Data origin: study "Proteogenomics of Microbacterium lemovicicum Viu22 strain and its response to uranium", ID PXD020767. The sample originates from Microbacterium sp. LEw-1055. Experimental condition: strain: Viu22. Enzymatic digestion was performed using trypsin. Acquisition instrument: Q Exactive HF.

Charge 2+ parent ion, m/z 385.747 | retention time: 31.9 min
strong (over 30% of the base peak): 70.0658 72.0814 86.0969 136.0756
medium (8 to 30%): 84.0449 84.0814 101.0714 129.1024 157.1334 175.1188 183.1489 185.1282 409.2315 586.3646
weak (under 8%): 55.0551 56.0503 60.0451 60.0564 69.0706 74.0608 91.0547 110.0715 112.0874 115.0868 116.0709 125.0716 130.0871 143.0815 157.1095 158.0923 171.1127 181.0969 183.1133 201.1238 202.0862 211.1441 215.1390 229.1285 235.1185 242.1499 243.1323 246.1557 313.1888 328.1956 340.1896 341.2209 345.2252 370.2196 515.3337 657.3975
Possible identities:
#1 IAAGLVAR - moderate
#2 LAAGLVAR - very low
Mass alone cannot separate the I and L versions.
Fragment matches (best match):
m/z 72.08: immonium V
m/z 86.10: immonium L/I
m/z 112.09: immonium R-NH3
m/z 115.09: int AA-CO
m/z 143.08: int AA
m/z 157.11: y1-H2O
m/z 157.13: a2
m/z 158.09: y1-NH3
m/z 171.11: int GL
m/z 175.12: y1
m/z 185.13: b2
m/z 229.13: y2-NH3
m/z 242.15: int AGL
m/z 246.16: y2
m/z 313.19: b4
m/z 328.20: y3-NH3
m/z 341.22: int AGLV
m/z 345.23: y3
m/z 515.33: y5
m/z 586.36: y6
m/z 657.40: y7